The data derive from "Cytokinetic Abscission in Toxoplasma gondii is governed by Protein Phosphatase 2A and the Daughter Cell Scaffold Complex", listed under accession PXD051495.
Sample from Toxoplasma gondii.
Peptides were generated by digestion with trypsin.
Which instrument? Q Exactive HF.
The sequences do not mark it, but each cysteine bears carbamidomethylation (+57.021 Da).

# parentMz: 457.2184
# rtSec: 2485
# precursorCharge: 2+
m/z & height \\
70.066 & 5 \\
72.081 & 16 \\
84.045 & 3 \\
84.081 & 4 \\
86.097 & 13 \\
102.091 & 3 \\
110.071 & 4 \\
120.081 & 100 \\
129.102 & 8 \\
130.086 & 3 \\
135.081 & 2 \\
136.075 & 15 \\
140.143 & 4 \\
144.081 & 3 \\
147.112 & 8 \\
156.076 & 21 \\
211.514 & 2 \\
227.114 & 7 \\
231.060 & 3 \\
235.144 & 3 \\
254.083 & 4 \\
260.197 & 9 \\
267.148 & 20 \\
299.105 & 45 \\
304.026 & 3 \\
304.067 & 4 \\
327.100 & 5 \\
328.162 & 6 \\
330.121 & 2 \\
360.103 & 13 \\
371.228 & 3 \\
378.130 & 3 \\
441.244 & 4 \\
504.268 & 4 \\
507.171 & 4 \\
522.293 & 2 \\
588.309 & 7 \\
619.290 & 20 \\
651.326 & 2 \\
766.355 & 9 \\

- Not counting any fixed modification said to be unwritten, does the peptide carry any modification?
  Nope.

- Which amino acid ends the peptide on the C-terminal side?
  Lysine, K.

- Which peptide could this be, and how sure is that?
  - FFDDEIK | secure

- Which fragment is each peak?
  84.045: immonium E-H2O
84.081: immonium K-NH3
86.097: immonium L/I
120.081: immonium F
129.102: y1-H2O
130.086: y1-NH3
147.112: y1
231.060: internal DD
260.197: y2
267.148: a2
360.103: internal DDE
371.228: y3-H2O
378.130: internal FDD
504.268: y4
507.171: internal FDDE
619.290: y5
766.355: y6

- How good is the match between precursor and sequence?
  The deviation from the calculated m/z of 457.2187 is -0.7 ppm.

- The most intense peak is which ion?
  Ion: immonium F. m/z: 120.081. Corresponds to the immonium ion of phenylalanine.

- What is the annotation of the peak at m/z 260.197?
  Assignment for m/z 260.197: y2, i.e. the last 2 residues (IK), charge 1+.